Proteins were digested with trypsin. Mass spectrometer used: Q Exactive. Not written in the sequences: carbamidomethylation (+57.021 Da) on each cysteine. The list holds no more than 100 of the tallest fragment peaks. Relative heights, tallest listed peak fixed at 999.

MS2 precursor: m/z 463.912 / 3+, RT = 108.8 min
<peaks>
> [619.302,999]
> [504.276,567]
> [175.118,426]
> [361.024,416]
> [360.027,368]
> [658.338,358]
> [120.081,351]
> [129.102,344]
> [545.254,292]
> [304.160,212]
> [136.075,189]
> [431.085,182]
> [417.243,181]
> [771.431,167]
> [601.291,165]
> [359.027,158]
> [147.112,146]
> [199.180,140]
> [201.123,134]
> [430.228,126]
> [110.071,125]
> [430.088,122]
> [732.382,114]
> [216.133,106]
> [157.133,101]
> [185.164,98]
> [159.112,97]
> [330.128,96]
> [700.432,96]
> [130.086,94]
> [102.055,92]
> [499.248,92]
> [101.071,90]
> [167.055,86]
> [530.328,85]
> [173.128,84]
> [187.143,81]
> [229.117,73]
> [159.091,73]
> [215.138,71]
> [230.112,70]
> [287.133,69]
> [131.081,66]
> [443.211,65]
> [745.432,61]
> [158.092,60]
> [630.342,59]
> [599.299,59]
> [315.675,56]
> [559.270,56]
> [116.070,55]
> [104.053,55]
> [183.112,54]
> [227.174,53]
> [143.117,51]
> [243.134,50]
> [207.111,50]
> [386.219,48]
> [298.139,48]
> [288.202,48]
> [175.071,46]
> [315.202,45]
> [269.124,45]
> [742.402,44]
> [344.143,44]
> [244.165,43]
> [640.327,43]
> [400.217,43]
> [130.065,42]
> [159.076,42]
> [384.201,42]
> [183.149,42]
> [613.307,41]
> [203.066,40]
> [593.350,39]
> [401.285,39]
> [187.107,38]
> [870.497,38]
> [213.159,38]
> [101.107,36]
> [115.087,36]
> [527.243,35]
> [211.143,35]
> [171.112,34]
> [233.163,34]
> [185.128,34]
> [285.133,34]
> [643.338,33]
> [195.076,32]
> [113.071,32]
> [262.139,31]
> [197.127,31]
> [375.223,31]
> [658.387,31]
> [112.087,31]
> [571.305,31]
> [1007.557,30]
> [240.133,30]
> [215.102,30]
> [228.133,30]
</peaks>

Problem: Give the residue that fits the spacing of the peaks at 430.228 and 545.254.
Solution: The gap amounts to 115.026; the matching residue is aspartate (D) at residue mass 115.027.

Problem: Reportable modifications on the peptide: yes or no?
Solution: No modifications to list.

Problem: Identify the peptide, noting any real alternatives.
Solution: SKVDDLLDSLER
Posterior probability: 0.99

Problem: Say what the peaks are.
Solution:
| m/z | ion |
|---|---|
| 101.107 | Imm-K |
| 102.055 | Imm-E |
| 112.087 | Imm-R-NH3 |
| 158.092 | y1-NH3 |
| 175.118 | y1 |
| 216.133 | b2 |
| 287.133 | y2-NH3 |
| 304.160 | y2 |
| 315.202 | b3 |
| 330.128 | VDD internal |
| 344.143 | DDL internal |
| 400.217 | y3-NH3 |
| 417.243 | y3 |
| 430.228 | b4 |
| 443.211 | VDDL internal |
| 504.276 | y4 |
| 527.243 | b5-H2O |
| 545.254 | b5 |
| 599.299 | b11-H2O++ |
| 601.291 | y5-H2O |
| 619.302 | y5 |
| 630.342 | a6 |
| 640.327 | b6-H2O |
| 643.338 | y11-NH3++ |
| 658.338 | b6 |
| 732.382 | y6 |

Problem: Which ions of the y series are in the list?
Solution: y1, y2, y3, y4, y5 and y6.